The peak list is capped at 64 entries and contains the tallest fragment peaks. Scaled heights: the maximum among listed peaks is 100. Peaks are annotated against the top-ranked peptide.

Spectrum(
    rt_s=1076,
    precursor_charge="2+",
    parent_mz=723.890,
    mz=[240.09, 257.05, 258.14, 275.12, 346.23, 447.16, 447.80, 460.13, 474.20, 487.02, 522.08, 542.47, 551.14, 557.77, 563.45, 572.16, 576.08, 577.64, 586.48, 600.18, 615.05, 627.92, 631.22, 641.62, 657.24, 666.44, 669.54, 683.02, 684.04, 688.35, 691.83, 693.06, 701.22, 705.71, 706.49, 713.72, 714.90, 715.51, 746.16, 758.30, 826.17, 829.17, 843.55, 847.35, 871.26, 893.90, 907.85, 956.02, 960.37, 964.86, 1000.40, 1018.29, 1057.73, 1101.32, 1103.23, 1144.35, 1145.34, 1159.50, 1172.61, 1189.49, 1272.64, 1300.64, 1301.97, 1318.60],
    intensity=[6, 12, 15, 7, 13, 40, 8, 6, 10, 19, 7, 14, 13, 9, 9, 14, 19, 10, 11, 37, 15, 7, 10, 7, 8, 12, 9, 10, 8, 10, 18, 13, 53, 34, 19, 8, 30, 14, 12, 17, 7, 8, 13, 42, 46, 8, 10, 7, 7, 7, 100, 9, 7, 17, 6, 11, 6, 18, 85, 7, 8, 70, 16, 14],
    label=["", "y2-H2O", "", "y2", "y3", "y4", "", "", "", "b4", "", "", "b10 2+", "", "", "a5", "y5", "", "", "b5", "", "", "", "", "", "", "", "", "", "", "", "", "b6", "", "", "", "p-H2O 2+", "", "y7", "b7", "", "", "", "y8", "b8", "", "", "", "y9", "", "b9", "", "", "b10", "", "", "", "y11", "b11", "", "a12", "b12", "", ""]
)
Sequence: MRAQITGLETAQK (prob. 99%)
PTMs: none
Formula: C60H107N19O20S
Monoisotopic mass: 1445.7660 Da
Intensity explained: 61%
Neutral mass: 1445.765 Da

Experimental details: Enzyme: trypsin. How were the spectra acquired? On Orbitrap Fusion Lumos, using CID. Fragment tolerance: 0.5 m/z.